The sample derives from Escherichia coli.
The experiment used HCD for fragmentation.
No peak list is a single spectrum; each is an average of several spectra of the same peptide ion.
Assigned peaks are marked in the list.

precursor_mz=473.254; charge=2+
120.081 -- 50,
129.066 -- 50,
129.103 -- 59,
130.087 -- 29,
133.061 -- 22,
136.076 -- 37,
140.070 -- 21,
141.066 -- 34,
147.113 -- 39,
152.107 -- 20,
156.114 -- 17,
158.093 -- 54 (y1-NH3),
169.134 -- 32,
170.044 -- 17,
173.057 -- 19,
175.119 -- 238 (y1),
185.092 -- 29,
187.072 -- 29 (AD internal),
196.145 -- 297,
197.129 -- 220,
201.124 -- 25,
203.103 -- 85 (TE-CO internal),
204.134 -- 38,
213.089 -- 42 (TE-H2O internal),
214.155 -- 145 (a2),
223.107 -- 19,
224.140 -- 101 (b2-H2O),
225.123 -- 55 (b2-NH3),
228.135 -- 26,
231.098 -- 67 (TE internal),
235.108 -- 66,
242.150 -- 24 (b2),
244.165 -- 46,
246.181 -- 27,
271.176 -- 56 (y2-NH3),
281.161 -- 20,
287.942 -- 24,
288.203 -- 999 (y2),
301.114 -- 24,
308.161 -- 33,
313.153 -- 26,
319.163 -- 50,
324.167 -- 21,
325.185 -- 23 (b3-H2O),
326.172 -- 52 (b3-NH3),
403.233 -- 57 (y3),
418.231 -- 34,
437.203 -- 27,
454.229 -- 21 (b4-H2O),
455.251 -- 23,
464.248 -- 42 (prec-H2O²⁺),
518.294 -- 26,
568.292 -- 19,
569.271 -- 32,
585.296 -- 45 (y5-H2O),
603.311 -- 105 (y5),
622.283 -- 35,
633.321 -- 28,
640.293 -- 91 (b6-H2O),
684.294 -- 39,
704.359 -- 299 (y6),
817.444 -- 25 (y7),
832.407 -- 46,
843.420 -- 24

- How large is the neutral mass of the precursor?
  The expression (m/z − 1.00728) × 2 evaluates to 944.493 Da.

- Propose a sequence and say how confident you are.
  QLTEADIR, 99%

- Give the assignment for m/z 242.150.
  The peak at m/z 242.150 is b2: the first 2 residues (QL), charge 1+.

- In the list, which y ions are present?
  y1, y2, y3, y5, y6 and y7.

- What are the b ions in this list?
  b2.

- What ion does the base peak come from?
  That peak, m/z 288.203, is y2: the last 2 residues (IR), charge 1+.